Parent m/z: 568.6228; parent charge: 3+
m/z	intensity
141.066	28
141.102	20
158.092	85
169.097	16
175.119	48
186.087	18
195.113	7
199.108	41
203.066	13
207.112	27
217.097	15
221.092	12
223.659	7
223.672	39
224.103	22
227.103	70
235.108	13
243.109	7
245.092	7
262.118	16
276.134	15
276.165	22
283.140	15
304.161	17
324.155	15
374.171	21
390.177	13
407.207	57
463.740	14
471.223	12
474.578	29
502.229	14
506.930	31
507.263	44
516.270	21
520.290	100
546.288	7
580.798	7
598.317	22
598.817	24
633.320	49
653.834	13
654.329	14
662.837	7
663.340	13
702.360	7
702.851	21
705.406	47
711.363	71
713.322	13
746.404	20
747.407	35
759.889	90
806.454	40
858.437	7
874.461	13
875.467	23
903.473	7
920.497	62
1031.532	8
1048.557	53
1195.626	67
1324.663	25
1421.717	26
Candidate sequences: {"NAPPEFQNTK[Carbamidomethyl]LMTR": 0.90}
Modifications: carbamidomethylation on K10; Molecular formula: C73H118N22O23S; Theoretical neutral mass: 1702.8461 Da; Bond coverage: 12 of 13; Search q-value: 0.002; Taxon: Cajanus cajan; Measured neutral mass: 1702.847 Da; Stretches of unproven order: N1-A2
Assigned peaks: 520.290 (y4); 759.889 (y12++); 158.092 (a2); 711.363 (y11++); 227.103 (int PE); 1195.626 (y9); 920.497 (y7); 407.207 (y3); 1048.557 (y8); 175.119 (y1); 705.406 (y5); 507.263 (y12+++ iso1); 199.108 (int PE-CO); 806.454 (y6); 506.930 (y12+++); 474.578 (y11+++); 1421.717 (y11); 1324.663 (y10); 598.817 (y9++ iso1); 598.317 (y9++); 276.165 (y2); 516.270 (y8-NH3++); 374.171 (int PEF); 702.851 (y11-NH3++); 141.102 (int AP-CO); 186.087 (b2); 169.097 (int AP); 283.140 (b3); 324.155 (int PPE); 276.134 (int FQ); 654.329 (y10-NH3++); 502.229 (int PEFQ); 390.177 (y3-NH3); 713.322 (int PPEFQN); 653.834 (y10-H2O++); 471.223 (int PPEF); 1031.532 (y8-NH3); 903.473 (y7-NH3); 662.837 (y10++); 195.113 (int PP); 702.360 (y11-H2O++); 243.109 (int QN)

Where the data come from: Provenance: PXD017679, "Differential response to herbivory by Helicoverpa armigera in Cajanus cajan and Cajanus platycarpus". The sample derives from Cajanus cajan. Protease used: trypsin. Tandem mass spectra were obtained on Q Exactive HF.